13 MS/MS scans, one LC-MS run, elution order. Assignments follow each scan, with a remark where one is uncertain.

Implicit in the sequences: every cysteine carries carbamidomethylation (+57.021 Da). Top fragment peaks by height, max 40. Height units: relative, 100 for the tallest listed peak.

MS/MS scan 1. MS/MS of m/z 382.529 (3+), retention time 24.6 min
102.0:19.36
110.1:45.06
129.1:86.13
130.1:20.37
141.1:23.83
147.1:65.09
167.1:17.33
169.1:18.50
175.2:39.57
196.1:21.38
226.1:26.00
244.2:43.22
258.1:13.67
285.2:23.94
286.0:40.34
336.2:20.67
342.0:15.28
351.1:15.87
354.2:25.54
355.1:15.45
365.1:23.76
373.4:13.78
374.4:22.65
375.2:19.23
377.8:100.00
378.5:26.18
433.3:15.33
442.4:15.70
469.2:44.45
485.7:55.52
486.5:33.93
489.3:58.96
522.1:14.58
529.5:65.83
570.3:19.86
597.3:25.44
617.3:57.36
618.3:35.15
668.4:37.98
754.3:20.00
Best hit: SSSEHKNLSR via the M+1 peak, 99%
Identified fragments: 110.1 [Imm-H], 147.1 [a2], 175.2 [y1], 244.2 [b3-H2O or y2-H2O], 377.8 [y6^2+], 433.3 [b8-H2O^2+ or y7-H2O^2+], 442.4 [y7^2+ or b8^2+], 485.7 [y8^2+ or b9^2+], 489.3 [y4], 529.5 [y9^2+], 617.3 [y5], 754.3 [y6]

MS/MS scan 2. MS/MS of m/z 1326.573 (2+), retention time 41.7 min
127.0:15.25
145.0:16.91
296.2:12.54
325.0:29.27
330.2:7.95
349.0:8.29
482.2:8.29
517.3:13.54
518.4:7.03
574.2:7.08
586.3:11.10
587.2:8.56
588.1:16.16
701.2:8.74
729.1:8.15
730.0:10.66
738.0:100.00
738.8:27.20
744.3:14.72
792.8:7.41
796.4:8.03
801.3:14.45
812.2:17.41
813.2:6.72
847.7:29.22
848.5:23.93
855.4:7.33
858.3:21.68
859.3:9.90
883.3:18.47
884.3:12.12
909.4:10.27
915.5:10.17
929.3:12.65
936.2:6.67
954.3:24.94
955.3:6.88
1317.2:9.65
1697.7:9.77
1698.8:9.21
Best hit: ASHGEGSGEAAPDGEGNQAAGGPGPGSSSR via the M+1 peak, 90%
Identified fragments: 296.2 [b3], 325.0 [a4], 349.0 [y3], 482.2 [b5], 744.3 [y8], 801.3 [y9], 812.2 [b9], 813.2 [b9 iso1], 855.4 [a10], 858.3 [y10], 859.3 [y10 iso1], 883.3 [b10], 884.3 [b10 iso1], 929.3 [y11], 936.2 [b11-H2O], 954.3 [b11], 955.3 [b11 iso1], 1317.2 [precursor-H2O^2+], 1697.7 [y19], 1698.8 [y19 iso1]

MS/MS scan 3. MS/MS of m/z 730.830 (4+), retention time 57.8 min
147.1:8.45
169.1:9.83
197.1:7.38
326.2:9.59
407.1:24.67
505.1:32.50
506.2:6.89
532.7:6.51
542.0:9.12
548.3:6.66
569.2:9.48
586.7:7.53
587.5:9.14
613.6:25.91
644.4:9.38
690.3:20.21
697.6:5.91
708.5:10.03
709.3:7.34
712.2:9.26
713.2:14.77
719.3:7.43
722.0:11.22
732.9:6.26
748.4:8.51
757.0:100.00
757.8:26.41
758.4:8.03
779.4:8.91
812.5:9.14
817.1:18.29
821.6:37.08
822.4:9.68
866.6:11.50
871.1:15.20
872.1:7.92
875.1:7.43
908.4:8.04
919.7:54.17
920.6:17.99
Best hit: TPVPGPTEESSPVEPQDCESHCRPAR via the M+1 peak, 90%
Identified fragments: 542.0 [b11^2+ or y13-H2O^3+], 548.3 [y13^3+], 586.7 [y9^2+], 613.6 [y15^3+], 644.4 [y10^2+], 708.5 [y11^2+ or y18-H2O^3+], 757.0 [y12^2+], 779.4 [b8], 812.5 [y13-H2O^2+], 817.1 [b16^2+], 821.6 [y13^2+], 871.1 [y14^2+], 908.4 [b9], 919.7 [y15^2+]

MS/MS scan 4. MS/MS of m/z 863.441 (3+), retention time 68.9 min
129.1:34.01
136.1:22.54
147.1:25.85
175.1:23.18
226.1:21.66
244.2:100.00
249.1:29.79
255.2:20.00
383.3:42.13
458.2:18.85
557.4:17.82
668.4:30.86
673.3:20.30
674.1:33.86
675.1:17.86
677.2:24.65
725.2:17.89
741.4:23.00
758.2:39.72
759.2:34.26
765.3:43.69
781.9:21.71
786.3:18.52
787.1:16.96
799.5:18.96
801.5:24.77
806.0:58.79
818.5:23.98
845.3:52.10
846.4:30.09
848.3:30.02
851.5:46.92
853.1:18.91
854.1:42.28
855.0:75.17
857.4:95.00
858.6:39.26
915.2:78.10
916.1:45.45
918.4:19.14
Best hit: GVSRNEDLLQESSRPGQAYQVPR via the M+2 peak, 90%
Identified fragments: 129.1 [a2], 136.1 [Imm-Y], 175.1 [y1], 226.1 [b3-H2O], 244.2 [b3], 255.2 [y2-NH3], 673.3 [y12^2+], 741.4 [b7-NH3], 758.2 [b7], 781.9 [y20^3+], 786.3 [b14^2+], 915.2 [y16^2+], 918.4 [y8]

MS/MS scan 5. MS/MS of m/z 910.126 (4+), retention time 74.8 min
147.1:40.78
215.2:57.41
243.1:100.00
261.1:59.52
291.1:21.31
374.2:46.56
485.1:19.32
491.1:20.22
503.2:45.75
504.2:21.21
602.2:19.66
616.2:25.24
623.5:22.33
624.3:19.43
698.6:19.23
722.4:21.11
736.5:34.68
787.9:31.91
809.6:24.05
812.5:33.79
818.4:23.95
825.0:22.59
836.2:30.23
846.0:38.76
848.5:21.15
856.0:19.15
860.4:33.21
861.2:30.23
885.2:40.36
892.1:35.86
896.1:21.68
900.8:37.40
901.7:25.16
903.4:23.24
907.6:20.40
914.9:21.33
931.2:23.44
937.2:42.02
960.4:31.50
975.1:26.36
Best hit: IEMEIVNSCEAGN(deam)GGCSHGCSHTSTGPLCTCPR via the M+1 peak, 60% / IEMEIVNSCEAGNGGCSHGCSHTSTGPLCTCPR via the M+2 peak, 20% / IEMEIVN(deam)SCEAGNGGCSHGCSHTSTGPLCTCPR via the M+1 peak, 10%
Either deamidation, or the instrument picked a heavier isotope.
Identified fragments (top candidate): 215.2 [a2], 243.1 [b2], 374.2 [b3], 485.1 [b4-H2O], 503.2 [b4], 616.2 [b5], 787.9 [y22^3+], 846.0 [y15^2+], 903.4 [y7], 907.6 [y25^3+], 914.9 [y16^2+], 960.4 [y8], 975.1 [y27^3+]

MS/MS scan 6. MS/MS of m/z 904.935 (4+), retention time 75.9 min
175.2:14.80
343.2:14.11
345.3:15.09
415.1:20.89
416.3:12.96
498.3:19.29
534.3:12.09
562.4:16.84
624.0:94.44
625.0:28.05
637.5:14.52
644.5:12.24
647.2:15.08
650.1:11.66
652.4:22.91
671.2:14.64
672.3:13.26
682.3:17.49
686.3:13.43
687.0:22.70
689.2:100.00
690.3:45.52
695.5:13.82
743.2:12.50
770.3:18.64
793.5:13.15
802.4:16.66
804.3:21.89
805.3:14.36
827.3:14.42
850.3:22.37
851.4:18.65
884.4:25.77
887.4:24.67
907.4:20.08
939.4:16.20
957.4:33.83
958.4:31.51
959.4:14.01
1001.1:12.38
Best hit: GPSGSQGQQGPPQGSLGPPPQGGMQGPPGPQGQQNPAR via the M+1 peak, 60%
Identified fragments: 175.2 [y1], 343.2 [y3], 498.3 [y9^2+], 624.0 [y12^2+], 652.4 [y13^2+], 682.3 [b8-NH3], 770.3 [y7], 827.3 [b9], 884.4 [b10]

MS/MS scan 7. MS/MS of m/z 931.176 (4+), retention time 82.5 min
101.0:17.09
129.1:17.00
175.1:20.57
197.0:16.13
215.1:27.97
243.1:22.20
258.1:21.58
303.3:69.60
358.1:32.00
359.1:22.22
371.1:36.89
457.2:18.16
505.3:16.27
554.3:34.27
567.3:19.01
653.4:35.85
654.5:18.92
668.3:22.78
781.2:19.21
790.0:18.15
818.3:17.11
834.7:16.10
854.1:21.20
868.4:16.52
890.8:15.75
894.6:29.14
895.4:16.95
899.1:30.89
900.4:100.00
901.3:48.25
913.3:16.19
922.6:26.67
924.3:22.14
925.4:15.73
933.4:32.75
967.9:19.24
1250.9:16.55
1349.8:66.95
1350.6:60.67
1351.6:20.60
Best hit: IEQPVTQQVPTCSFTANIKEESNCCMYSDKR via the M+1 peak, 85%
Identified fragments: 175.1 [y1], 215.1 [a2], 243.1 [b2], 303.3 [y2], 371.1 [b3], 505.3 [y4], 567.3 [b5], 668.3 [y5 or b6], 790.0 [y12^2+], 854.1 [y13^2+], 894.6 [b16^2+], 900.4 [y22^3+], 924.3 [b8], 925.4 [b8 iso1], 933.4 [y23^3+], 967.9 [y15^2+], 1250.9 [y20^2+], 1349.8 [y22^2+]

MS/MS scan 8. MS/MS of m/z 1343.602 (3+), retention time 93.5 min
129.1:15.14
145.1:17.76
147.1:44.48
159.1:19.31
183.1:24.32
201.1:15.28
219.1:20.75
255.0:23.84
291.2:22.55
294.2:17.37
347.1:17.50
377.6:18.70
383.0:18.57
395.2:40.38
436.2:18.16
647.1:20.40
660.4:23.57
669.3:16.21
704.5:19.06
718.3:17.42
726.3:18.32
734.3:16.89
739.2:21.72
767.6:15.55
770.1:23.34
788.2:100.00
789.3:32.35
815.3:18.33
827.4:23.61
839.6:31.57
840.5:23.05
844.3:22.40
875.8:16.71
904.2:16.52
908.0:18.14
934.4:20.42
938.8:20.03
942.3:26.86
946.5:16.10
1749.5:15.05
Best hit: ERNMAGEPGAGPSTPPVTPPSQDGQKEAGGLSEDWEADY via the M+1 peak, 60%
Identified fragments: 159.1 [Imm-W], 383.0 [b3-NH3], 788.2 [b7], 789.3 [b7 iso1], 875.8 [b18^2+], 942.3 [b9], 1749.5 [y35^2+]

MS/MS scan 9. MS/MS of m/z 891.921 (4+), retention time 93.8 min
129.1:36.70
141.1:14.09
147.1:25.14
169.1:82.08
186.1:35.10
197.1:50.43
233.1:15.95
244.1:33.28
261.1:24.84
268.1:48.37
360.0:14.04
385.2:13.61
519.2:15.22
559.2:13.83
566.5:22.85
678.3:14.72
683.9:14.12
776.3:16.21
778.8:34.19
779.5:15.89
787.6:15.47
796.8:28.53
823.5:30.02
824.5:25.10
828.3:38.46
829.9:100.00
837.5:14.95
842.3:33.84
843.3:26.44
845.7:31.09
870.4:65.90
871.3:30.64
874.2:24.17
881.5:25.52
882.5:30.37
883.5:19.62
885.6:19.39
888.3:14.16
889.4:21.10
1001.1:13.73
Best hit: GQPVAPYNTTQFLM(ox)DDHDQEEPDLKTGLYPK via the M+1 peak, 85%
Identified fragments: 129.1 [y1-H2O], 147.1 [y1], 169.1 [b2-NH3], 186.1 [b2], 244.1 [y2], 559.2 [y5-H2O], 566.5 [y10^2+], 678.3 [y6], 885.6 [y15^2+]

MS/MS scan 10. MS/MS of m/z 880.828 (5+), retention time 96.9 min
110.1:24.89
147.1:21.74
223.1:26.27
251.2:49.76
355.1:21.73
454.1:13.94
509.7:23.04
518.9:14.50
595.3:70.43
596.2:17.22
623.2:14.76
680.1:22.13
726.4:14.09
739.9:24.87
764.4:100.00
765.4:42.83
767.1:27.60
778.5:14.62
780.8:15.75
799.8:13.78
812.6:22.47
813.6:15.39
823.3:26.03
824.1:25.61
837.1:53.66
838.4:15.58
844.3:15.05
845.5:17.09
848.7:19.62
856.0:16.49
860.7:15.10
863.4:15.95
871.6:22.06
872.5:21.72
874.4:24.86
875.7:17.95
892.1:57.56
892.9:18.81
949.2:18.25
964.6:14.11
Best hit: HLPNLQM(ox)HKENPVLDIVSNPEQSAVEQGDSNSSFNEHLK via the M+2 peak, 50%
Identified fragments: 110.1 [Imm-H], 147.1 [y1], 223.1 [a2], 251.2 [b2], 623.2 [y5-NH3 or b10^2+], 680.1 [b11^2+], 874.4 [y7], 892.1 [b15^2+]

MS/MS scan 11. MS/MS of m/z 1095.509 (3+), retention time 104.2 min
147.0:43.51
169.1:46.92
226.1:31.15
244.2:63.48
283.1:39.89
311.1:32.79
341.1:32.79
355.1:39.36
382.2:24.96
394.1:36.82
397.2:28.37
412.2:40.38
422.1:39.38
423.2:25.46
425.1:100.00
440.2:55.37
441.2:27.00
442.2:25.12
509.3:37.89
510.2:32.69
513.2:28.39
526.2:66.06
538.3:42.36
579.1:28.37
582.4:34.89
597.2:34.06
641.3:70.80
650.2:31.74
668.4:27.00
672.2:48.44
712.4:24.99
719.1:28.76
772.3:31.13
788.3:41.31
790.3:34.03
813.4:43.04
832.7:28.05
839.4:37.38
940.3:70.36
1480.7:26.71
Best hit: ENPVLDIVSNPEQSAVEQGDSNSSFN(deam)EHLK, 85%
Identified fragments: 147.0 [y1], 226.1 [b2-H2O], 244.2 [b2], 341.1 [b3], 397.2 [y3], 422.1 [b4-H2O], 440.2 [b4], 526.2 [y4], 641.3 [y5], 650.2 [b6-H2O], 668.4 [b6 or y12^2+], 788.3 [y6]

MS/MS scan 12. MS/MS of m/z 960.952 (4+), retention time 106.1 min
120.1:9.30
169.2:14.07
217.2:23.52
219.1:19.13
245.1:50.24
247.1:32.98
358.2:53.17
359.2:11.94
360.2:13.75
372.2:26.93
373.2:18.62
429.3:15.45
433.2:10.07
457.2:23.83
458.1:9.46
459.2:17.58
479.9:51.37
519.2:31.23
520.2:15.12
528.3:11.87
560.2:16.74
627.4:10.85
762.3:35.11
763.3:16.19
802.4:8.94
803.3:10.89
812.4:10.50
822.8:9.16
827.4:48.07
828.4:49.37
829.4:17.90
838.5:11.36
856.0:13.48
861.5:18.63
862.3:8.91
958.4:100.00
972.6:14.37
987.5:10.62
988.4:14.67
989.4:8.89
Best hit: STPFIVPSS(ph)PTEQGGRKDEPM(ox)DMSVIPVGGEPFQK, 15% / STPFIVPSS(ph)PTEQGGRKDEPMDM(ox)SVIPVGGEPFQK, 15% / STPFIVPSSPTEQGGRKDEPMDM(ox)S(ph)VIPVGGEPFQK, 10%
The site of the modification is ambiguous.
Identified fragments (top candidate): 120.1 [Imm-F], 217.2 [b4^2+], 433.2 [b4], 479.9 [y9^2+], 519.2 [y4], 528.3 [b5-H2O], 627.4 [b6-H2O], 762.3 [y7], 763.3 [y7 iso1], 812.4 [b16-H3PO4^2+ or b8-NH3], 861.5 [y8 or b16^2+], 958.4 [y9], 987.5 [y18-H2O^2+]

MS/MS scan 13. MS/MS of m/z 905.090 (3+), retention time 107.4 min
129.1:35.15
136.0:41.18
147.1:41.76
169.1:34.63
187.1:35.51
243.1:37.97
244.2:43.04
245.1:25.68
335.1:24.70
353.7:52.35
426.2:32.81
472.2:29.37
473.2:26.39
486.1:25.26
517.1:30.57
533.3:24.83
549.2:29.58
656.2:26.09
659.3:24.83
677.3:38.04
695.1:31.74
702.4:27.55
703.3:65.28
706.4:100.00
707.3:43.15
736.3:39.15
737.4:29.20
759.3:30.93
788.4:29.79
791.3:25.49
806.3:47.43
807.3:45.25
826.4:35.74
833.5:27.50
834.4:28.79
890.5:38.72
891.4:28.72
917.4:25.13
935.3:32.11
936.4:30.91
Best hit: QLYQCLETISGNEELQEQVDGMK via the M+1 peak, 85%
Identified fragments: 129.1 [y1-H2O], 136.0 [Imm-Y], 147.1 [y1], 335.1 [y3], 533.3 [b4], 549.2 [y5], 659.3 [y6-H2O], 677.3 [y6], 788.4 [b6-H2O or y7-H2O], 806.3 [y7 or b6], 833.5 [b14^2+], 917.4 [b7-H2O or y8-NH3], 935.3 [b7]

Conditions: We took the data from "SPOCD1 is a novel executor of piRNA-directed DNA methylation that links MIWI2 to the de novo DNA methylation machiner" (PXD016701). Sample origin: Mus musculus. The study asks how the piRNA-guided protein MIWI2 directs de novo DNA methylation of young transposable elements in male foetal germ cells. Anti-HA affinity purifications from foetal testes of mice carrying HA-tagged SPOCD1 were compared with the same purification from wild-type testes to find SPOCD1-associated proteins, with lysates treated with benzonase. Conditions of this sample: material: foetal testis; time: embryonic day 16.5; genotype: Spocd1 HA-tagged (Spocd1HA/+); treatment: benzonase; extract: anti-HA immunoprecipitation. The protease here was trypsin. Fragmentation was carried out by HCD, with Orbitrap Fusion Lumos as the instrument. MS2 resolution: low (0.5 m/z tolerance).